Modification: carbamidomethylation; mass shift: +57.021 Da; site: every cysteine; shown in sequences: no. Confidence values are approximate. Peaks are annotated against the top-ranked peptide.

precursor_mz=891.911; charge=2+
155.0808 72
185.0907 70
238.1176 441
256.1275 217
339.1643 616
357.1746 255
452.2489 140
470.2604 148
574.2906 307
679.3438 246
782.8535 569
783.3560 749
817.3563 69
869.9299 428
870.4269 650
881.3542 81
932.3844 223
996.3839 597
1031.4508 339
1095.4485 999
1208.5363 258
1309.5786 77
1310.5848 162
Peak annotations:
574.2906	y6
881.3542	y8
996.3839	y9
1095.4485	y10
1208.5363	y11
1309.5786	y12
782.8535	y15++
817.3563	y8-CH4SO
932.3844	y9-CH4SO
1031.4508	y10-CH4SO
238.1176	internal APS-H2O
256.1275	internal APS
357.1746	internal PSAT
470.2604	internal PSATI
783.3560	y15++ 13C
Likeliest peptide: FAPSATIVDM(+15.99)CPASSGR
Certainty: probable, 90%
Mods: oxidation on M10
Molecular formula: C74H119N21O26S2
Theoretical neutral mass: 1781.8077 Da
Intensity explained: 69%
Precursor neutral mass: 1781.807 Da
Order not fixed by the main ion series: F1-A2, P3-A5, M10-C11, P12-R17

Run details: Digestion was done with trypsin. The data come from Q Exactive.